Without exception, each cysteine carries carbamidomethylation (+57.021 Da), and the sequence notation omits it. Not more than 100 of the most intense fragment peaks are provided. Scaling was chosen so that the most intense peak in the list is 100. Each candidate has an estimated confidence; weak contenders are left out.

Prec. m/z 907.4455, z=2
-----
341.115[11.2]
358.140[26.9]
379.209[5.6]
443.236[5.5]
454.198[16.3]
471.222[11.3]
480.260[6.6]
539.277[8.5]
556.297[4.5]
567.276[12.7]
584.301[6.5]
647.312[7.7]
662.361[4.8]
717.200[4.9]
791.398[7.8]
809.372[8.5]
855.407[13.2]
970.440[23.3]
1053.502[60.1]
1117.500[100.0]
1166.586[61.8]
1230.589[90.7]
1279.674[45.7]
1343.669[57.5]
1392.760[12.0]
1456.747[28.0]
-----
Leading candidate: DNGALLIFDEVM[Oxidation]TGFR
Probability correct: 99%
Other contenders: none close
Modifications: oxidation on M12
Monoisotopic mass: 1812.8716 Da
Precursor error: +2.7 ppm
Matched intensity: 93%
Cleavages seen: 8 of 15
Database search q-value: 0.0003
Neutral mass: 1812.876 Da
Residues whose order the peaks leave open: D1-A4, E10-M12, G14-R16
Peak labels: 1117.500 is y(9) | 1230.589 is y(10) | 1166.586 is y(10)-64 | 1053.502 is y(9)-64 | 1343.669 is y(11) | 1279.674 is y(11)-64 | 1456.747 is y(12) | 358.140 is b(4) | 970.440 is y(8) | 454.198 is b(5)-17 | 855.407 is y(7) | 567.276 is b(6)-17 | 1392.760 is y(12)-64 | 471.222 is b(5) | 341.115 is b(4)-17 | 480.260 is y(4) | 584.301 is b(6) | 379.209 is y(3) | 662.361 is y(6)-64

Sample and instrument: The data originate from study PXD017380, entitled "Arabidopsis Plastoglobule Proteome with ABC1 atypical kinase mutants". This sample is of Arabidopsis thaliana origin. Thylakoids pelleted from leaf homogenate; plastoglobules released by sonication and floated on sucrose, lyophilized; SDS-PAGE, lanes cut into 7 or 9 slices, in-gel trypsin digestion; label-free nano-LC-MS/MS on Q Exactive. Experimental condition: strain: Col-0; time: 2.5 weeks growth; medium: soil, 16 hour photoperiod. Proteolytic enzyme: trypsin. The spectra were recorded on Q Exactive.